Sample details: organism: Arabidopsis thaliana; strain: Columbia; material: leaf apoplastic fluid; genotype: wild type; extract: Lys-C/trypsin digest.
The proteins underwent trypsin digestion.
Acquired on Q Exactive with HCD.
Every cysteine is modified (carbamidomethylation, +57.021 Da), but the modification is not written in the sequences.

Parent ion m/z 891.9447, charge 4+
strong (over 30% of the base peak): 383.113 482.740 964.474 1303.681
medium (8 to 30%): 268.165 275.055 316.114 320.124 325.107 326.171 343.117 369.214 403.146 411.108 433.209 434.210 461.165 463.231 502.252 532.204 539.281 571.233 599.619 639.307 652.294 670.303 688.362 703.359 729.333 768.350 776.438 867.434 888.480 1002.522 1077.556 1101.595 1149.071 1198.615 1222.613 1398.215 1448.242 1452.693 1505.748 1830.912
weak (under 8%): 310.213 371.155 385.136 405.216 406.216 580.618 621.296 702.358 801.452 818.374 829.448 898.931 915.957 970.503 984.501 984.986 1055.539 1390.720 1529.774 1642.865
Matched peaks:
y4 502.25
y5 +H 639.31
y6 +E 768.35
y7 +V 867.43
y7^2+ 434.21
y8 +P 964.47
y8^2+ 482.74
y9 +L 1077.56
y9^2+ 539.28
y13 1505.75
y16 +PVE 1830.91
y16^2+ 915.96
y17^2+ +H 984.50
y20^2+ +VTE 1149.07
y21^2+ +V 1198.62
y23^2+ +PL 1303.68
y26^2+ +TST 1448.24
b3 +AED 316.11
b4 +S 403.15
b6 +PA 571.23
b7 +V 670.30
y5-18 621.30
b4-18 385.14
b7-18 652.29
int(PAV) 268.17
int(PLV) 310.21
int(PVE) 326.17
int(PAVT) 369.21
int(DSPA) 371.16
int(EHPV) 463.23
Candidates, best first:
1) AEDSPAVTSTPLVVTEHPVEPTTELPVEHPEEK (99%)
Mods: none | Elemental formula: C156H246N38O57 | Calculated monoisotopic mass: 3563.7519 Da | Share of listed intensity explained: 54% | Bonds covered: 16 of 32 | Precursor neutral mass: 3563.750 Da | Order taken from the database: A1-D3, P5-A6, T8-T10, P11-L12, V14-E16, P18-E20, P21-E24, P30-K33